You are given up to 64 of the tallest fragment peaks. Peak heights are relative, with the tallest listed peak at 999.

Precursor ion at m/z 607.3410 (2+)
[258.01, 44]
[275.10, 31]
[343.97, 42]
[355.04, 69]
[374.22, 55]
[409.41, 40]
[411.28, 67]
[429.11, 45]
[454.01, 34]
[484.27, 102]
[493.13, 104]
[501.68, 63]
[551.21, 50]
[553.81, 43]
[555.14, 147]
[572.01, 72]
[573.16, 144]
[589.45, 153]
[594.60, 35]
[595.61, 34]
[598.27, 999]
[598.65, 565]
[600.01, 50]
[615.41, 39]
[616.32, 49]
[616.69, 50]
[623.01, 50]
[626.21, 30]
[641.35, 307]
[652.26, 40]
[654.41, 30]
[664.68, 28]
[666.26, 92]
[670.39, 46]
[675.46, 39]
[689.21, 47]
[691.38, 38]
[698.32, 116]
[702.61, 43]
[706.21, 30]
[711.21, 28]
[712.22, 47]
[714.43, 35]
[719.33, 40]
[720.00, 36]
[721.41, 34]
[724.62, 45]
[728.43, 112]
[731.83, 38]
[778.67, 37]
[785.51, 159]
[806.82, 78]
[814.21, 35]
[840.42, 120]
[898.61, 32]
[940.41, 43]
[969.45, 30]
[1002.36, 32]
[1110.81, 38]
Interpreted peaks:
275.10 → y2 +QK
374.22 → y3 +V
641.35 → y6 +PGL
728.43 → y7 +S
785.51 → y8 +G
898.61 → y9 +I
493.13 → y10^2 +S
573.16 → b6
670.39 → b7 +P
840.42 → b9 +GL
484.27 → y10-18^2
411.28 → b4-18
555.14 → b6-18
652.26 → b7-18
598.27 → p-18^2
Plausible peptides:
- IDSIGSPGLVQK (0.99)
Modified residues: none
Formula: C53H92N14O18
Error: -3.3 ppm
Matched intensity: 48%
Bonds covered: 8 of 11
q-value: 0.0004
Protein match: Large ribosomal subunit protein bL21 (rplU, S7ULS9)
Protein positions: 98-109
Taxon: Desulfococcus multivorans
Precursor neutral mass: 1212.667 Da

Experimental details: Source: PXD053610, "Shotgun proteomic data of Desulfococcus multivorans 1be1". The biological material was derived from Desulfococcus multivorans DSM 2059. Proteogenomic study of how Desulfobacteraceae sulfate-reducing bacteria achieve nutritional versatility. Desulfococcus multivorans 1be1 was grown on many single substrates (17 conditions), and whole-cell soluble proteomes from three biological replicates per substrate were profiled by shotgun LC-MS/MS to find substrate-specific and constitutive proteins. Cell pellets lysed in urea/thiourea buffer, reduced (DTT), alkylated (iodoacetamide), trypsin in-solution digest; nanoLC trap-column with 25 cm C18, 240-min gradient; captive spray ESI, amaZon speed ETD ion trap, positive mode, top-20 MS/MS. Conditions of this sample: strain: 1be1 (DSM 2059); material: cells; extract: whole-cell lysate, tryptic digest (soluble proteins, shotgun). Digestion was done with trypsin. Data were collected on Bruker Daltonics amaZon series. The fragment scans are low resolution (about ±0.5 m/z).